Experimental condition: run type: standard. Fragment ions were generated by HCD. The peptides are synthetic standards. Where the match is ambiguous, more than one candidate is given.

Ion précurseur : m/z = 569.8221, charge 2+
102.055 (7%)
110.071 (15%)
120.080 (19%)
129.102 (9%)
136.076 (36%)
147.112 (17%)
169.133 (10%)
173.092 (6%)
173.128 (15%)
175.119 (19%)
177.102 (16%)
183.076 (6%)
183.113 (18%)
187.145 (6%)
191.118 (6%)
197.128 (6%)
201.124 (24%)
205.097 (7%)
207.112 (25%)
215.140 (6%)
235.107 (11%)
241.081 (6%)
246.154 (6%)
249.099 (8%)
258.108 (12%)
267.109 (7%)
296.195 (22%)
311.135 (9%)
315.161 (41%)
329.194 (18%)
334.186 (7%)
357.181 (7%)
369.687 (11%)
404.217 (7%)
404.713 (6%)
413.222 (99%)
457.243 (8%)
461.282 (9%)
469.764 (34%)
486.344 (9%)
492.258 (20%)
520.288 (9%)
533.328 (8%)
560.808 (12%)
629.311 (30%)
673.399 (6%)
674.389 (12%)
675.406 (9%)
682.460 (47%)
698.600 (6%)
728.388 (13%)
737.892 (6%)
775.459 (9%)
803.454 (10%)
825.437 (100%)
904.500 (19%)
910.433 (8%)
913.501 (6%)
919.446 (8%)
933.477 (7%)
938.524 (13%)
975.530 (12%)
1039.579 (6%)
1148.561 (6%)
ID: VTLPVHYPGR (prob. 99%)
Modifications: none | Elemental formula: C53H83N15O13 | Calculated mass: 1137.6295 Da | Mass error: +0.1 ppm | Neutral mass: 1137.630 Da | Order not fixed by the main ion series: P8-G9
Assignments: y1 at 175.119 | y3 at 329.194 | y4 at 492.258 | y5 at 629.311 | y5(2+) at 315.161 | y6 at 728.388 | y7 at 825.437 | y7(2+) at 413.222 | y8 at 938.524 | y8(2+) at 469.764 | y9 at 1039.579 | y9(2+) at 520.288 | b2 at 201.124 | y7-NH3(2+) at 404.713 | b2-H2O at 183.113 | b3-H2O at 296.195 | a2 at 173.128 | internal PV-CO at 169.133 | internal TL-CO at 187.145 | internal PV at 197.128 | internal TL at 215.140 | internal PVH at 334.186 | imm H at 110.071 | imm Y at 136.076